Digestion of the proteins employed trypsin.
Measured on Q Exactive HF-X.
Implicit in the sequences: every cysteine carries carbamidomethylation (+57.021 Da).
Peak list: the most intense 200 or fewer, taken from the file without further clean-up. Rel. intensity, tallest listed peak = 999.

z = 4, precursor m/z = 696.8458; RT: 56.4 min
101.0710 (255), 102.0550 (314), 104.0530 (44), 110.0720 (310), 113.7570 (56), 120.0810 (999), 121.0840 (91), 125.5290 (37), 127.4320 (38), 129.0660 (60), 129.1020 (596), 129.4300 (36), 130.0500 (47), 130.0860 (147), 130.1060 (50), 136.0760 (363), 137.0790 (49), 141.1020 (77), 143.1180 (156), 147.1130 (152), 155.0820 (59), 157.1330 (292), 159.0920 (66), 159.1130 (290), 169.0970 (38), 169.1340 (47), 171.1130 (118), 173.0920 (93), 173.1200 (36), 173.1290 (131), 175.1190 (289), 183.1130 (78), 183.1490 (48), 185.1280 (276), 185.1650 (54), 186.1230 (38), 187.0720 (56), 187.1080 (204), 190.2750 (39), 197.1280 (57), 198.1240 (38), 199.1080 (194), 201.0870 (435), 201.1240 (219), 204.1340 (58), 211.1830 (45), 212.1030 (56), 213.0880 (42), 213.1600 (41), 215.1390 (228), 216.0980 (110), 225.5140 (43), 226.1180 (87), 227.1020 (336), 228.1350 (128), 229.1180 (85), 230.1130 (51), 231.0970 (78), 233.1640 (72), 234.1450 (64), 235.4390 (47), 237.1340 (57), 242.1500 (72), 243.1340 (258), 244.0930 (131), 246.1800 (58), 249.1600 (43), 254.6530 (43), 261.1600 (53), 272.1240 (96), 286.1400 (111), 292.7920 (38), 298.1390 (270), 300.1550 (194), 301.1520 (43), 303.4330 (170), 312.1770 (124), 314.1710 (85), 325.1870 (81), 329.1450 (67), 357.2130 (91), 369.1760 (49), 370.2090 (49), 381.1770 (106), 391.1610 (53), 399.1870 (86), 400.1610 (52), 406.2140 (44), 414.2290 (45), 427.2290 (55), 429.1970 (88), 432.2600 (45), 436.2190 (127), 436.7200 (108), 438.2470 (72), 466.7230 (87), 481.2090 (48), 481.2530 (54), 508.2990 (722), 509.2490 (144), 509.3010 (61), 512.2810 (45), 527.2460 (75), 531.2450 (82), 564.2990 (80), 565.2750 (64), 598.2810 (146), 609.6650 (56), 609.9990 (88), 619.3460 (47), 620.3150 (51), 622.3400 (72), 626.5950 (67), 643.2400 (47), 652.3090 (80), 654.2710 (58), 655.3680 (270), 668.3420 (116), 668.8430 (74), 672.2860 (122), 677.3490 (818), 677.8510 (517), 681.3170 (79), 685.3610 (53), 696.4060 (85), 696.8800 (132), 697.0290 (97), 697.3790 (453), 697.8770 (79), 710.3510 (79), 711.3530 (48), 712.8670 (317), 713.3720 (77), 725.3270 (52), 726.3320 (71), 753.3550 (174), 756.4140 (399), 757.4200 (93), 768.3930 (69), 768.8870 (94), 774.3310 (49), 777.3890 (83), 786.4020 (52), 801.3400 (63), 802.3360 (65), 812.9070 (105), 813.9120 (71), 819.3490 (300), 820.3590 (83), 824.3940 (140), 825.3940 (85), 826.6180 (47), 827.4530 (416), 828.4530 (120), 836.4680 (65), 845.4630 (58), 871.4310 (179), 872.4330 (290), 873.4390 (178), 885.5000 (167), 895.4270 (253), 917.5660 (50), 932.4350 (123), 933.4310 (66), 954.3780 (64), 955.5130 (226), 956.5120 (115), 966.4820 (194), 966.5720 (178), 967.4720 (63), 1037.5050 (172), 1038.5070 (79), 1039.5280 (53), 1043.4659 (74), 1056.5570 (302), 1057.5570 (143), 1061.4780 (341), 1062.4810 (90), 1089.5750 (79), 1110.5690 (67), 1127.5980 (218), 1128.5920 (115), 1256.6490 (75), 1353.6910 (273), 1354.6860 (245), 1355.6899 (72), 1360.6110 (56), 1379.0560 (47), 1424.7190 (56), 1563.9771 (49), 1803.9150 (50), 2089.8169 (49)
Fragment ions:
175.1190 y1
312.1770 y2
508.2990 y4
254.6530 y4++
655.3680 y5
756.4140 y6
827.4530 y7
414.2290 y7++
955.5130 y8
1056.5570 y9
1127.5980 y10
564.2990 y10++
1256.6490 y11
1353.6910 y12
677.3490 y12++
1424.7190 y13
712.8670 y13++
777.3890 y14++
812.9070 y15++
243.1340 b2
300.1550 b3
429.1970 b4
672.2860 b6
819.3490 b7
932.4350 b8
1061.4780 b9
1039.5280 y9-NH3
1110.5690 y10-NH3
620.3150 y11-NH3++
668.3420 y12-H2O++
654.2710 b6-H2O
801.3400 b7-H2O
1043.4659 b9-H2O
215.1390 a2
141.1020 internal AP-CO
143.1180 internal VA-CO
155.0820 internal AT-H2O
169.0970 internal AP
169.1340 internal PV-CO
171.1130 internal VA
173.0920 internal AT
187.0720 internal EG
197.1280 internal PV
199.1080 internal PE-CO
201.0870 internal AE
201.1240 internal EV-CO
212.1030 internal TQ-H2O
216.0980 internal DQ-CO
227.1020 internal PE
229.1180 internal EV
230.1130 internal TQ
233.1640 internal FL-CO
237.1340 internal VH
244.0930 internal DQ
261.1600 internal FL
272.1240 internal AEA
298.1390 internal EAP
301.1520 internal ATQ
369.1760 internal AEAP
391.1610 internal DQF
399.1870 internal PEAT
481.2530 internal FPVH
527.2460 internal PEATQ
598.2810 internal PEATQA
101.0710 immonium Q
102.0550 immonium E
110.0720 immonium H
120.0810 immonium F
121.0840 immonium F M+1
509.3010 y4 M+1
668.8430 y12-H2O++ M+1
677.8510 y12++ M+1
713.3720 y13++ M+1
757.4200 y6 M+1
802.3360 b7-H2O M+1
820.3590 b7 M+1
828.4530 y7 M+1
933.4310 b8 M+1
956.5120 y8 M+1
1057.5570 y9 M+1
1062.4810 b9 M+1
1128.5920 y10 M+1
1354.6860 y12 M+1
1355.6899 y12 M+2
Best candidate: LEGEDQFLEVAEAPEATQATFPVHR (99%)
Modifications: none
Elemental formula: C123H186N32O42
Explained intensity: 57%
Bonds covered: 21 of 24
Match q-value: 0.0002
Residues the ladder does not order: L1-E2, D5-Q6, P22-V23